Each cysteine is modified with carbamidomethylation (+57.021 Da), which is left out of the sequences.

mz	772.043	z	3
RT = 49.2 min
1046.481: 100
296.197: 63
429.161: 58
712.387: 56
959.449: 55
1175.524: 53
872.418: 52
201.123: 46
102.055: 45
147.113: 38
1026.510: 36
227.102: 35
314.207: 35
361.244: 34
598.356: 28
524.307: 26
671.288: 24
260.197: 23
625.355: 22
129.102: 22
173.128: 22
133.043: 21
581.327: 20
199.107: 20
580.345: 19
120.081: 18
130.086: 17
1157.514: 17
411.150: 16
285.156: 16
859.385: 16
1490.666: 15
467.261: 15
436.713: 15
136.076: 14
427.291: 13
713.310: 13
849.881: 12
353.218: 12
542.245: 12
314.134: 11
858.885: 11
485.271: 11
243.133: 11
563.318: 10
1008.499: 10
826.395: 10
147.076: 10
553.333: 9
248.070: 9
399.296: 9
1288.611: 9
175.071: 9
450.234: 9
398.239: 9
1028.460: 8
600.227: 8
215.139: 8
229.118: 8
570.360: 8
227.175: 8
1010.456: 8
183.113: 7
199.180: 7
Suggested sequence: ISILGNPESDLESSCSTYTLK (confident)
Modifications: only the fixed ones; Matched intensity: 89%; Bonds covered: 16 of 20; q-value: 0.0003; Protein: Adhesion G protein-coupled receptor F5 (Adgrf5, G5E8Q8); Measured neutral mass: 2313.107 Da; Stretches of unproven order: I1-S2, G5-N6, P7-E8, S9-D10
Fragment assignments: 102.055 immonium E, 129.102 y1-H2O, 130.086 y1-NH3, 133.043 immonium C(cam), 136.076 immonium Y, 147.076 int(SS-CO), 147.113 y1, 173.128 a2, 175.071 int(SS), 183.113 b2-H2O, 199.107 int(PE-CO), 199.180 int(IL-CO), 201.123 b2, 215.139 int(TL), 227.102 int(PE), 227.175 int(IL), 229.118 int(DL), 243.133 int(LE), 248.070 int(SC), 260.197 y2, 285.156 int(LGN), 296.197 b3-H2O, 314.134 int(PES), 314.207 b3, 361.244 y3, 398.239 int(ILGN), 399.296 a4, 427.291 b4, 429.161 int(PESD), 436.713 y7^2+, 524.307 y4, 542.245 int(PESDL), 570.360 a6, 580.345 b6-H2O, 581.327 b6-NH3, 598.356 b6, 625.355 y5, 671.288 int(PESDLE), 712.387 y6, 849.881 y15-H2O^2+, 858.885 y15^2+, 859.385 y15^2+ isotope, 872.418 y7, 959.449 y8, 1008.499 b10-H2O, 1026.510 b10, 1046.481 y9, 1157.514 y10-H2O, 1175.524 y10, 1288.611 y11, 1490.666 y13

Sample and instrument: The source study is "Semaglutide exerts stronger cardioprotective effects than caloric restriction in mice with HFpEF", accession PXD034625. The sample was prepared from Mus musculus. Enzymatic digestion was performed using trypsin. The experiment used HCD for fragmentation.